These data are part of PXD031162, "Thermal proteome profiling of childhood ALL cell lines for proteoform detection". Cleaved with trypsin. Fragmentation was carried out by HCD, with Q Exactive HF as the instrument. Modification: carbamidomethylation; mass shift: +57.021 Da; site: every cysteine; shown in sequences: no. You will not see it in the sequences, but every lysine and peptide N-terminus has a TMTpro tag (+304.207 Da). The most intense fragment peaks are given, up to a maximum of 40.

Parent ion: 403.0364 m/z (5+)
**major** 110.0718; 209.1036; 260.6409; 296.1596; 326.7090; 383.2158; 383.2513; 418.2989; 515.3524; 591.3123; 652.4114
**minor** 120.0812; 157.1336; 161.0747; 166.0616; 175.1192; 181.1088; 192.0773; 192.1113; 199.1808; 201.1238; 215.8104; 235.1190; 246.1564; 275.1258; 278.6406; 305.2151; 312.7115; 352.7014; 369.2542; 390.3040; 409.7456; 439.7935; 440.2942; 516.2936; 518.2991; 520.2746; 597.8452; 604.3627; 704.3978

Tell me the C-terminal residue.
R = arginine.

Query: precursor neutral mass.
From (m/z − 1.00728) × 5 we get 2010.146 Da.

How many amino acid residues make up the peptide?
Number of residues: 16.

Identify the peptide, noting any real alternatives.
1. LPHIIGGSDLIAHHAR - secure

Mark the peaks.
  110.0718 immonium H
  175.1192 y1
  181.1088 int AH-CO
  192.1113 y3²⁺
  209.1036 int AH
  235.1190 int PH
  246.1564 y2
  260.6409 y4²⁺
  275.1258 int HH
  296.1596 y5²⁺
  305.2151 intact tag
  326.7090 b3²⁺
  352.7014 y6²⁺
  383.2158 y3
  383.2513 b4²⁺
  390.3040 a1
  418.2989 b1
  439.7935 b5²⁺
  440.2942 b5²⁺ 13C
  515.3524 b2
  520.2746 y4
  591.3123 y5
  597.8452 b9²⁺
  652.4114 b3
  704.3978 y6